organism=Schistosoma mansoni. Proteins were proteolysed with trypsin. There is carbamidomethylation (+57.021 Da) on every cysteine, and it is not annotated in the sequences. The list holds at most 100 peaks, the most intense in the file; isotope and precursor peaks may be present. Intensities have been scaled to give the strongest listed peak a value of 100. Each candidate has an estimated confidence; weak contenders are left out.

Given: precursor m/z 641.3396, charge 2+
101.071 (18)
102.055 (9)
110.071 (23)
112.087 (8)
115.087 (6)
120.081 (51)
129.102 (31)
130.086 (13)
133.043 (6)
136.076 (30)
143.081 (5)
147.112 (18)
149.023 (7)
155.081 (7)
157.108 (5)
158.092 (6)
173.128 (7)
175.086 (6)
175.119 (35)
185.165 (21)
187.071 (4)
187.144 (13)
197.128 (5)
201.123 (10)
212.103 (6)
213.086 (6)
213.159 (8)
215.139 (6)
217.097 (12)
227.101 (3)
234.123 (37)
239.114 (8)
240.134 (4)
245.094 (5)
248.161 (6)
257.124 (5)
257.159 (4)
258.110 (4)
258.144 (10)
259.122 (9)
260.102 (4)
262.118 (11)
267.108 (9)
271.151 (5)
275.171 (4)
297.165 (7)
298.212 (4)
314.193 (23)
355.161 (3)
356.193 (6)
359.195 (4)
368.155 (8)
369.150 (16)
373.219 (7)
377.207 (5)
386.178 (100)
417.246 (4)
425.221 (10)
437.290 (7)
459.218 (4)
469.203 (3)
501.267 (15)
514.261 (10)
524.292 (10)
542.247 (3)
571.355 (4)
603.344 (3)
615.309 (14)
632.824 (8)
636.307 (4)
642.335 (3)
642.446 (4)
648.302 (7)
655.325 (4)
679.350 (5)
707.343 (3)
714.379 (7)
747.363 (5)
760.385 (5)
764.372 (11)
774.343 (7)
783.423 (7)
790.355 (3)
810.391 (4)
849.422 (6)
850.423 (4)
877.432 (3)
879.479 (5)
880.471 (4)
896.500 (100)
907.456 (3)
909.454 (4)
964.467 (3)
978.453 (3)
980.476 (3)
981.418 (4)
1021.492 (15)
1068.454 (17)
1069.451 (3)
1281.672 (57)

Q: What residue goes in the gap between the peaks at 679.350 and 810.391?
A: Taking the difference yields 131.041, in agreement with methionine (M), residue mass 131.040.

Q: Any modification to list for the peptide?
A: No, nothing to report.

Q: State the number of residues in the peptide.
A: It contains 11 residues.

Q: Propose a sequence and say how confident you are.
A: RNDPPVMVPTR
Est. probability: 0.99
Other contenders: n/a

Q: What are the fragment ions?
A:
immonium R-NH3	112.087
y1-H2O	157.108
y1-NH3	158.092
y1	175.119
b2	271.151
y3-NH3	356.193
b3-NH3	369.150
y3	373.219
b3	386.178
PPVM internal	425.221
PPVMV internal	524.292
p-NH3++	632.824
b6	679.350
b7	810.391
y8-NH3	879.479
y8	896.500
b8	909.454
p	1281.672
Another precursor seems to contribute: NFGSYVTHETK (2+, m/z 641.81): y1 147.112, y2 248.161, b2 262.118, y4 514.261, y5 615.309, y6 714.379, y8 964.467, y9 1021.492